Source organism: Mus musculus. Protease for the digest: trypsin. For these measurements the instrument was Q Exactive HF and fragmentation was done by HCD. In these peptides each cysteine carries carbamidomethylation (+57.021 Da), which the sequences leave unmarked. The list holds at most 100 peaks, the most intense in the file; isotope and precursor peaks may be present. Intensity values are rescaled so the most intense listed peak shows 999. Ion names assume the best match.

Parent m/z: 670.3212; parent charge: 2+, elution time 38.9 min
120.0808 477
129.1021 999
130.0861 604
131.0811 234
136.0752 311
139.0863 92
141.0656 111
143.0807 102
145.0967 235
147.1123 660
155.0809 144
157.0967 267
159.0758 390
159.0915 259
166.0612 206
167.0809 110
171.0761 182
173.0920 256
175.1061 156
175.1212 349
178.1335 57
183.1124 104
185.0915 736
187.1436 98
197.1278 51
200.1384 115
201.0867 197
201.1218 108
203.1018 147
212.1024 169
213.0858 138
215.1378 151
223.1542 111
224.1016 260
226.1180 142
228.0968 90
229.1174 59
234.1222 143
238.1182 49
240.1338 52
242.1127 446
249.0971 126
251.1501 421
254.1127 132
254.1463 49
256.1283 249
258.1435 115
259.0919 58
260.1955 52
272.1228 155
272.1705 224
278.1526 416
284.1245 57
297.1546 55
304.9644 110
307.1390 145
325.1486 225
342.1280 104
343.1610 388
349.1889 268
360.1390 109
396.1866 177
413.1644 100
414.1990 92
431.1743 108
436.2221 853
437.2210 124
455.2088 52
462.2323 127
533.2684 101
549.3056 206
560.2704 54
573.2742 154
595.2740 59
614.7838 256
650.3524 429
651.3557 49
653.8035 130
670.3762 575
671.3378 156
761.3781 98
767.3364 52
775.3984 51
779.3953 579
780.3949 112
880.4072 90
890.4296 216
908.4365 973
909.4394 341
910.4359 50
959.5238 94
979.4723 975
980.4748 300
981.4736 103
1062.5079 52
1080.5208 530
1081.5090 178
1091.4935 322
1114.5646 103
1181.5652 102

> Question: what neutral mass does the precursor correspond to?
First m/z − 1.00728, then × 2: 1338.628 Da.

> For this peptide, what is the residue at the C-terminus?
That is lysine (K).

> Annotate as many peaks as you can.
y1-H2O 129.1021 | y1-NH3 130.0861 | a2 131.0811 | b2-H2O 141.0656 | internal TA-CO 145.0967 | y1 147.1123 | internal TA-H2O 155.0809 | b2 159.0758 | internal TA 173.0920 | internal TT-CO 175.1061 | internal IS-H2O 183.1124 | internal TT-H2O 185.0915 | internal TI-CO 187.1436 | internal TI-H2O 197.1278 | internal AE 201.0867 | internal IS 201.1218 | internal TT 203.1018 | internal TI 215.1378 | b3-H2O 242.1127 | internal EE 259.0919 | y2 278.1526 | internal EET-H2O 342.1280 | b4-H2O 343.1610 | y3 349.1889 | internal EET 360.1390 | b5-H2O 414.1990 | internal TAEE 431.1743 | y4 436.2221 | y5 549.3056 | y6 650.3524 | y6 13C 651.3557 | y7-H2O 761.3781 | y7 779.3953 | y7 13C 780.3949 | y8-H2O 890.4296 | y8 908.4365 | y8 13C 909.4394 | y8 13C2 910.4359 | y9 979.4723 | y9 13C 980.4748 | y9 13C2 981.4736 | y10 1080.5208 | y11 1181.5652

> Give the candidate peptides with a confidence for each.
1. ASTTAEETISAMK [confident, 99%]

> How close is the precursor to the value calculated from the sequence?
The m/z should be 670.3241 in theory, so the error is -4.4 ppm.

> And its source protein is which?
ABC-type oligopeptide transporter ABCB9 (Abcb9, Q9JJ59), residues 360 to 372.

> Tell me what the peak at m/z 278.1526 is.
The ion at m/z 278.1526 is y2, corresponding to the last 2 residues (MK), charge 1+.